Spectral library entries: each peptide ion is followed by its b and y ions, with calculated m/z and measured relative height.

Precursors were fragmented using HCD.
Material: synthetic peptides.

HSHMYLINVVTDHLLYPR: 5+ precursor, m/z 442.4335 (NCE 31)
175.119/21 = y1
225.098/8 = b2
247.102/7 = b4 2+
272.172/33 = y2
328.634/52 = b5 2+
362.157/10 = b3
385.176/83 = b6 2+
399.735/65 = y6 2+
435.235/42 = y3
441.718/30 = b7 2+
457.248/18 = y7 2+
493.198/29 = b4
498.740/60 = b8 2+
507.772/74 = y8 2+
548.319/100 = y4
557.306/37 = y9 2+
606.840/2 = y10 2+
656.261/49 = b5
661.403/83 = y5
769.345/59 = b6
798.462/18 = y6
882.429/17 = b7
913.489/12 = y7
996.472/12 = b8
1014.537/3 = y8

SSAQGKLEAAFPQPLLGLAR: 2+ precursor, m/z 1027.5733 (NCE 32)
175.071/5 = b2
175.119/8 = y1
246.108/4 = b3
246.156/4 = y2
359.240/2 = y3
374.167/12 = b4
416.262/12 = y4
431.188/9 = b5
529.346/6 = y5
559.283/9 = b6
672.367/23 = b7
739.482/24 = y7
801.410/13 = b8
812.483/4 = y15 2+
840.993/3 = y16 2+
867.541/4 = y8
872.447/8 = b9
905.023/2 = y17 2+
940.517/2 = b19 2+
940.541/2 = y18 2+
943.484/8 = b10
964.594/100 = y9
1090.553/10 = b11
1111.662/51 = y10
1182.699/40 = y11
1253.736/49 = y12
1315.664/2 = b13
1382.779/53 = y13
1495.863/48 = y14
1623.958/4 = y15
1638.885/1 = b16
1680.979/9 = y16
1880.028/1 = b19

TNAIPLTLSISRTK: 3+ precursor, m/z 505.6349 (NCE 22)
147.113/1 = y1
216.098/15 = b2
287.135/11 = b3
346.208/1 = y6 2+
400.219/4 = b4
402.751/1 = y7 2+
404.262/1 = y3
453.274/1 = y8 2+
491.294/2 = y4
509.816/1 = y9 2+
558.343/100 = y10 2+
604.378/1 = y5
614.885/18 = y11 2+
650.403/61 = y12 2+
691.410/3 = y6
707.425/10 = y13 2+
711.404/1 = b7
804.494/1 = y7
905.541/1 = y8
1115.678/1 = y10

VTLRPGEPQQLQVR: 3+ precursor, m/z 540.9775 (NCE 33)
175.119/19 = y1
201.123/21 = b2
235.658/1 = b4 2+
258.169/2 = y4 2+
274.187/9 = y2
322.198/1 = y5 2+
377.216/10 = b7 2+
386.227/2 = y6 2+
402.246/26 = y3
425.743/3 = b8 2+
434.754/35 = y7 2+
470.309/18 = b4
489.772/4 = b9 2+
515.330/46 = y4
553.801/4 = b10 2+
576.312/5 = y10 2+
610.343/1 = b11 2+
624.383/4 = b6
643.389/57 = y5
654.363/15 = y11 2+
710.905/50 = y12 2+
753.425/100 = b7
761.428/45 = y13 2+
771.447/11 = y6
850.478/3 = b8
868.500/11 = y7
978.537/9 = b9
1054.564/1 = y9
1106.595/2 = b10
1151.617/3 = y10
1219.679/1 = b11

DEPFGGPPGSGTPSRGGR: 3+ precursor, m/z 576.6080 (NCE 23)
175.119/1 = y1
245.077/17 = b2
342.130/8 = b3
394.212/1 = y8 2+
466.239/1 = y10 2+
514.765/4 = y11 2+
546.219/8 = b5
563.292/41 = y12 2+
591.802/39 = y13 2+
603.241/6 = b6
620.313/100 = y14 2+
693.847/43 = y15 2+
742.374/69 = y16 2+
748.842/2 = b16 2+

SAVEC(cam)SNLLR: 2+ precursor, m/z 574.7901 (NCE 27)
159.076/40 = b2
175.119/14 = y1
258.145/37 = b3
288.203/13 = y2
381.700/10 = y6 2+
387.187/11 = b4
401.287/6 = y3
446.221/10 = y7 2+
495.755/39 = y8 2+
515.330/9 = y4
531.274/3 = y9 2+
547.218/3 = b5
602.362/36 = y5
634.250/1 = b6
748.293/1 = b7
762.393/82 = y6
861.377/2 = b8
891.435/100 = y7
974.461/1 = b9
990.504/26 = y8
1061.541/1 = y9

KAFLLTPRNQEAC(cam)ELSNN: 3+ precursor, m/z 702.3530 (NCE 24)
133.061/41 = y1
247.104/27 = y2
334.136/20 = y3
649.864/9 = b11 2+
674.424/6 = b6
685.383/19 = b12 2+
765.398/24 = b13 2+
829.920/92 = b14 2+
886.462/100 = b15 2+
929.978/58 = b16 2+
986.999/27 = b17 2+

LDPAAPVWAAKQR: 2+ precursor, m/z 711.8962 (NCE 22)
175.119/1 = y1
229.118/1 = b2
303.178/1 = y2
326.171/1 = b3
397.208/3 = b4
468.245/17 = b5
478.277/7 = y8 2+
502.310/1 = y4
513.796/5 = y9 2+
573.347/1 = y5
597.841/100 = y11 2+
655.354/3 = y12 2+
759.426/2 = y6
955.547/28 = y8
1026.584/3 = y9
1097.621/1 = y10
1194.674/2 = y11

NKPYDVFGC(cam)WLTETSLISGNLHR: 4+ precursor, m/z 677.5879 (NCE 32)
175.119/20 = y1
243.145/9 = b2
312.178/9 = y2
398.725/4 = y7 2+
425.262/6 = y3
498.783/4 = y9 2+
539.305/5 = y4
549.307/18 = y10 2+
596.326/24 = y5
613.828/12 = y11 2+
618.288/22 = b5
664.352/39 = y12 2+
683.358/100 = y6
717.357/37 = b6
720.894/28 = y13 2+
796.442/60 = y7
813.934/15 = y14 2+
864.425/10 = b7
909.526/23 = y8
921.446/9 = b8
922.460/16 = y16 2+
996.559/26 = y9
1081.477/13 = b9
1097.606/24 = y10
1226.649/11 = y11
1267.556/7 = b10
1327.696/17 = y12
1440.781/3 = y13

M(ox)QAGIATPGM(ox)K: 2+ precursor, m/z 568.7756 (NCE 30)
147.113/7 = y1
276.101/79 = b2
294.148/4 = y2
347.138/56 = b3
351.170/6 = y3
404.160/17 = b4
448.222/100 = y4
517.244/12 = b5
549.270/27 = y5
588.281/4 = b6
620.307/53 = y6
689.329/6 = b7
733.391/11 = y7
790.413/72 = y8
861.450/75 = y9
989.508/5 = y10